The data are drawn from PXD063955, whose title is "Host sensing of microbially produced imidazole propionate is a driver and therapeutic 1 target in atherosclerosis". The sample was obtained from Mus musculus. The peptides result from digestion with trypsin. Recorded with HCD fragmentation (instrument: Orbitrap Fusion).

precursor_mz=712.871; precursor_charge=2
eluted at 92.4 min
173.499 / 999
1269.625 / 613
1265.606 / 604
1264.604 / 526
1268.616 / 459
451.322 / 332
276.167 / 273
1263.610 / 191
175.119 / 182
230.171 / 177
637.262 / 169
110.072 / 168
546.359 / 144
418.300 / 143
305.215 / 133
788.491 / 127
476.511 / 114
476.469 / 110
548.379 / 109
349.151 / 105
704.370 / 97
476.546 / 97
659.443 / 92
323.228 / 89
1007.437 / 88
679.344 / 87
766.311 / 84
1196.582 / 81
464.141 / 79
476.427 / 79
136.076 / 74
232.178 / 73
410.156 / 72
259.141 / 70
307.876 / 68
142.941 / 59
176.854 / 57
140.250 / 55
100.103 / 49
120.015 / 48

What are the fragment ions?
y1 +R = 175.119 | y5 = 637.262 | y6 +Q(+0.98) = 766.311 | b1 +(+304.21)-I = 418.300 | b2 +Q = 546.359 | b3 +L = 659.443 | b4 +Q(+0.98) = 788.491 | prec-NH3^2+ = 704.370 | cleaved tag = 305.215

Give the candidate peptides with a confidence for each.
(+304.21)-IQLQ(+0.98)EM(+15.99)GER
Estimated confidence: 0.99